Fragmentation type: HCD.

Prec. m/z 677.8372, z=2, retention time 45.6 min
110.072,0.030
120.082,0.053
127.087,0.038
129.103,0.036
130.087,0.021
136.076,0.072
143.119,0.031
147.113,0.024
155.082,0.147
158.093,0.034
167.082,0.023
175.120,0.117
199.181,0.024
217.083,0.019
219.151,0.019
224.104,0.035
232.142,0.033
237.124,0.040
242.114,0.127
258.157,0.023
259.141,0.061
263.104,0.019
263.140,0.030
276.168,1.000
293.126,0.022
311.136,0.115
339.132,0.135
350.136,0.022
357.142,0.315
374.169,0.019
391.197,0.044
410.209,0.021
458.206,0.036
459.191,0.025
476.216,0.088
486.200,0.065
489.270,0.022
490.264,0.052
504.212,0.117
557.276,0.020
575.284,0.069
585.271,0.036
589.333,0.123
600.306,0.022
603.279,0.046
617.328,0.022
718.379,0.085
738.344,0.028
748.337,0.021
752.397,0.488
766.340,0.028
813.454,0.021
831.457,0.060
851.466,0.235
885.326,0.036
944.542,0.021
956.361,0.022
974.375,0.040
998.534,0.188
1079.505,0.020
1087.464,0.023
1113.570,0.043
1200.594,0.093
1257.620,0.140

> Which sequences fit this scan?
PGSDFVYVVDTR, 99%

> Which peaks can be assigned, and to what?
y1 = 175.120, y2 = 276.168, y3 = 391.197, y4 = 490.264, y5 = 589.333, y6 = 752.397, y7 = 851.466, y8 = 998.534, y9 = 1113.570, y10 = 1200.594, y11 = 1257.620, b2 = 155.082, b3 = 242.114, b4 = 357.142, b5 = 504.212, b6 = 603.279, b7 = 766.340, b10 = 1079.505, y1-NH3 = 158.093, y2-H2O = 258.157, y2-NH3 = 259.141, y3-NH3 = 374.169, b3-H2O = 224.104, b4-H2O = 339.132, b5-H2O = 486.200, b6-H2O = 585.271, b7-H2O = 748.337, a2 = 127.087, a5 = 476.216, a6 = 575.284, a7 = 738.344, int DT = 217.083, int DF = 263.104, int VY = 263.140, int SDF = 350.136, int FVY = 410.209, imm(F) = 120.082, imm(Y) = 136.076